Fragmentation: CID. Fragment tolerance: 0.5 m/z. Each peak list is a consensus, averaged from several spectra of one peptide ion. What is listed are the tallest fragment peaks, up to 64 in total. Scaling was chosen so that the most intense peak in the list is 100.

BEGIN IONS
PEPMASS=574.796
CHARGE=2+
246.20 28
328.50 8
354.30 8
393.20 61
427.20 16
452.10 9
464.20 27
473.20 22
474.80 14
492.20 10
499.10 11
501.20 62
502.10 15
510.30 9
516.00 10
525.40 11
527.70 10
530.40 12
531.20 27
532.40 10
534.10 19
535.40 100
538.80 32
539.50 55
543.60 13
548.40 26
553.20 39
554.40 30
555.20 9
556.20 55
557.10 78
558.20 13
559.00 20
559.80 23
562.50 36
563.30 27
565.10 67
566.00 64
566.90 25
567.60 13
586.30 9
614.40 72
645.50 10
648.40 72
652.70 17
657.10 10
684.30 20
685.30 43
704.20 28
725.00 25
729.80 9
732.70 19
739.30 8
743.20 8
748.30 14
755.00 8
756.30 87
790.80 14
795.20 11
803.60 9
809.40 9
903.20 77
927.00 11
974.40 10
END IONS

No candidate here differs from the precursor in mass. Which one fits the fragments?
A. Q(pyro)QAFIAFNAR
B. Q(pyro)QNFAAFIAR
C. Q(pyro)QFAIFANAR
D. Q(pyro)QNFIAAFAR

(D)

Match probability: 99%
Peak assignments:
* 246.20 = y2
* 393.20 = y3
* 464.20 = y4
* 535.40 = y5
* 648.40 = y6
* 501.20 = b4
* 614.40 = b5
* 685.30 = b6
* 756.30 = b7
* 974.40 = b9
* 739.30 = b7-17
* 473.20 = a4
* 586.30 = a5
* 502.10 = b4 M+1